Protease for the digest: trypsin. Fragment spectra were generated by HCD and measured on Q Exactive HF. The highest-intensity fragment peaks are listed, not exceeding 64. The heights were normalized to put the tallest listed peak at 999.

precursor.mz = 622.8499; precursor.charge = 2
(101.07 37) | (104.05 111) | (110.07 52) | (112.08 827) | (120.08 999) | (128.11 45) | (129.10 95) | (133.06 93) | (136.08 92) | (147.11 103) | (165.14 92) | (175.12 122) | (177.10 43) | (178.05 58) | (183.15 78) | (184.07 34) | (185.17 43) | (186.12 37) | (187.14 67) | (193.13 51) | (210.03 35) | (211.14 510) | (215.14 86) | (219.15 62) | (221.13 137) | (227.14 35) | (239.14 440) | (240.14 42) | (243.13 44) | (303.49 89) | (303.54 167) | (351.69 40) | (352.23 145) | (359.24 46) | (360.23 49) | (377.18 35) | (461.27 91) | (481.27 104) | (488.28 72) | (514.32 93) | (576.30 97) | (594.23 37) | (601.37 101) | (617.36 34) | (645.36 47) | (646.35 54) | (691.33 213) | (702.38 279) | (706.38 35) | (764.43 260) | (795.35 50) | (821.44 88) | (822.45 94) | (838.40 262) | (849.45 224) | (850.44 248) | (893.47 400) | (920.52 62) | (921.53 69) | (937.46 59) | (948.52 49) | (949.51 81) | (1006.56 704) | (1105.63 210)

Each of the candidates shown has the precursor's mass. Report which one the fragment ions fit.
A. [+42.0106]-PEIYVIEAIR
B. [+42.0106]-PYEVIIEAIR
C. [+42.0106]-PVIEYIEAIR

Option C. Matched b and y ions: 5 for A, 5 for B and 11 for C.

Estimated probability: 99%
Annotation:
175.12 → y1 +R
359.24 → y3 +AI
488.28 → y4 +E
601.37 → y5 +I
764.43 → y6 +Y
893.47 → y7 +E
1006.56 → y8 +I
1105.63 → y9 +V
239.14 → b2 +[+42.0106]-PV
352.23 → b3 +I
481.27 → b4 +E
221.13 → b2-H2O
112.08 → a1
211.14 → a2
215.14 → internal IE-CO
243.13 → internal IE
136.08 → imm Y